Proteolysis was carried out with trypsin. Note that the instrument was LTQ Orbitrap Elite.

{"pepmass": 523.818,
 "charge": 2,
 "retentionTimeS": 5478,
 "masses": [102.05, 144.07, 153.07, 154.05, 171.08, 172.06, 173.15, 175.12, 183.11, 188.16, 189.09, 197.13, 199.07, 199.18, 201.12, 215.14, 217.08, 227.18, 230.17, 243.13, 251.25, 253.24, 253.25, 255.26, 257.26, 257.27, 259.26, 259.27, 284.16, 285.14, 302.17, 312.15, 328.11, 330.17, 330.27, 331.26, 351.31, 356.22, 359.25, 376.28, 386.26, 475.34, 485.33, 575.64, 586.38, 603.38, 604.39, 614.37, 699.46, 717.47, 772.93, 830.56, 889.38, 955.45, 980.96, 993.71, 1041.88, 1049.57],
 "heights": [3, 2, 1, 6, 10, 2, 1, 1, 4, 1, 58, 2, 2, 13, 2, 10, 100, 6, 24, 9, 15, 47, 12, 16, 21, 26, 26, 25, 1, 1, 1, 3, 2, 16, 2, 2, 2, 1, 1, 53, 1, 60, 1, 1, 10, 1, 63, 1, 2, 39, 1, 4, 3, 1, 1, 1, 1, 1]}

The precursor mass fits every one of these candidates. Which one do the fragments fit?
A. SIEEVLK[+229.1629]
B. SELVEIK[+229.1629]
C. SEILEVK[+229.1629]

Selected: C, SEILEVK[+229.1629]. Matched b and y ions per candidate: 4 for A, 5 for B and 7 for C.

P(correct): 99%
Assignments: 217.08 [b2] | 604.39 [y3] | 475.34 [y2] | 189.09 [a2] | 376.28 [y1] | 717.47 [y4] | 230.17 [cleaved tag] | 330.17 [b3] | 199.18 [int. IL-CO] | 586.38 [y3-H2O] | 215.14 [int. EI-CO] | 243.13 [int. EI] | 227.18 [int. IL] | 830.56 [y5] | 312.15 [b3-H2O] | 102.05 [imm E] | 199.07 [b2-H2O] | 699.46 [y4-H2O] | 356.22 [int. EIL] | 302.17 [a3] | 359.25 [y1-NH3]